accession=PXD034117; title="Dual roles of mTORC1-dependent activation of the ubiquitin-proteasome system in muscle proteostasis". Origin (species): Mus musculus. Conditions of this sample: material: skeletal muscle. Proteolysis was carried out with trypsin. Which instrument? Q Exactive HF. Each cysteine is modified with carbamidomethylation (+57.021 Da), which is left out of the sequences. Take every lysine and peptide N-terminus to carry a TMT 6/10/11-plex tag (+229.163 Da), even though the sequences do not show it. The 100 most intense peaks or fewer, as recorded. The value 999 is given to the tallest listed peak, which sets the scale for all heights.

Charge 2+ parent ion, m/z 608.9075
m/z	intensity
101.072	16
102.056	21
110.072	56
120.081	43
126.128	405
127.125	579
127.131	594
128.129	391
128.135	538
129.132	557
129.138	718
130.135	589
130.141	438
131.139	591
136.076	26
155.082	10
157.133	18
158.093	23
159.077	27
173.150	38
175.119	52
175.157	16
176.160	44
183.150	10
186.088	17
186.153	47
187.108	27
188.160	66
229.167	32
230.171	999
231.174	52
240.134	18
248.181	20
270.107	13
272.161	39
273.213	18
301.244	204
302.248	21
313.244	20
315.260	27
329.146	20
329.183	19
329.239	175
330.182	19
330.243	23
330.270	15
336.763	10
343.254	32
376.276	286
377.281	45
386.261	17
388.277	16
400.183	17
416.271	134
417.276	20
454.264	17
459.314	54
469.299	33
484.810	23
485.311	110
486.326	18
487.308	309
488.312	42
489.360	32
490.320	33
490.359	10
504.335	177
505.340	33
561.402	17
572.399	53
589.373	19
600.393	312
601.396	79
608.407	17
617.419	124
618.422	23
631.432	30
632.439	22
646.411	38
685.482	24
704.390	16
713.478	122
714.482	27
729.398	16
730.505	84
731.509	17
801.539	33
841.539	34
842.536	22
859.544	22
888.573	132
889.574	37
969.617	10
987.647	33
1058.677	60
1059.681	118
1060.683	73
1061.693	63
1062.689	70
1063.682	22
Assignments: 101.07 imm. Q | 126.13 tag reporter | 127.13 tag reporter | 127.13 tag reporter | 128.13 tag reporter | 128.14 tag reporter | 129.13 tag reporter | 129.14 tag reporter | 130.14 tag reporter | 130.14 tag reporter | 131.14 tag reporter | 159.08 int(SA) | 230.17 whole tag | 231.17 whole tag isotope | 272.16 int(SAL) | 301.24 a1 | 302.25 a1 isotope | 329.24 b1 | 330.24 b1 isotope | 376.28 y1 | 377.28 y1 isotope | 388.28 a2 | 416.27 b2 | 417.28 b2 isotope | 459.31 a3 | 469.30 b3-H2O | 486.33 y2-H2O | 487.31 b3 | 488.31 b3 isotope | 504.34 y2 | 505.34 y2 isotope | 572.40 a4 | 600.39 b4 | 601.40 b4 isotope | 617.42 y3 | 618.42 y3 isotope | 685.48 a5 | 713.48 b5 | 714.48 b5 isotope | 730.51 y4 | 731.51 y4 isotope | 801.54 y5 | 841.54 b6 | 842.54 b6 isotope | 888.57 y6 | 889.57 y6 isotope
What it could be:
1. VSALIQK (confidence 99%)
Mass error: +3.9 ppm; Explained intensity: 85%; Protein: Bleomycin hydrolase (Blmh, Q8R016); Residues: 11-17; Organism: Mus musculus; Observed mass: 1215.800 Da